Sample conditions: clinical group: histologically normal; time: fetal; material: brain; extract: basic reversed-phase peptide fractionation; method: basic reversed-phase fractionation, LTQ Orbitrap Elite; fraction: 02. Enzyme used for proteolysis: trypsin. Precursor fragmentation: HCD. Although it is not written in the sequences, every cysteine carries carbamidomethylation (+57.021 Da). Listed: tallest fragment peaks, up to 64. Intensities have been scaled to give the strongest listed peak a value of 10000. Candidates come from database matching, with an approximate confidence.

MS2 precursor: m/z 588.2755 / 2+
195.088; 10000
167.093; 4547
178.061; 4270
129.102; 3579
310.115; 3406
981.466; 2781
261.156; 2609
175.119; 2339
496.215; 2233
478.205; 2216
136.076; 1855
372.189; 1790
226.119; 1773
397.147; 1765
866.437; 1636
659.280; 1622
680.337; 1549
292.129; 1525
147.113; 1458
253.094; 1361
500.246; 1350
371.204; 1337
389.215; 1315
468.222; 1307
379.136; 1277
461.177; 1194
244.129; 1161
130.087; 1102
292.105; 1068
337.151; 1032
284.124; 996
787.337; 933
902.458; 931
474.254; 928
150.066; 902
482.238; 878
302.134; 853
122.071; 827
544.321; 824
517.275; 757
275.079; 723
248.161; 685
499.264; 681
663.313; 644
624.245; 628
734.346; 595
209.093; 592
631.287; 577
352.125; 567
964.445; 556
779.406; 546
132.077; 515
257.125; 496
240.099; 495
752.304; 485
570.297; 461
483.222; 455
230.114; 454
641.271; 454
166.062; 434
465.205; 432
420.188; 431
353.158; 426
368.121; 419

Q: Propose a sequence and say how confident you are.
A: {"GHDSVYQQNK": "confident, 99%"}

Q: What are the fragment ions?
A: y(1) (147.113) | y(2) (261.156) | y(3) (389.215) | y(4) (517.275) | y(5) (680.337) | y(6) (779.406) | y(7) (866.437) | y(8) (981.466) | b(2) (195.088) | b(3) (310.115) | b(4) (397.147) | b(5) (496.215) | b(6) (659.280) | b(7) (787.337) | y(1)-H2O (129.102) | y(1)-NH3 (130.087) | y(2)-NH3 (244.129) | y(3)-H2O (371.204) | y(3)-NH3 (372.189) | y(4)-H2O (499.264) | y(4)-NH3 (500.246) | y(5)-NH3 (663.313) | y(8)-NH3 (964.445) | b(3)-H2O (292.105) | b(4)-H2O (379.136) | b(5)-H2O (478.205) | b(6)-H2O (641.271) | a(2) (167.093) | a(5) (468.222) | a(6) (631.287) | int. HD (253.094) | int. QQ (257.125) | int. DSV-H2O (284.124) | int. YQ (292.129) | int. DSV (302.134) | int. YQQ (420.188) | Imm-Y (136.076)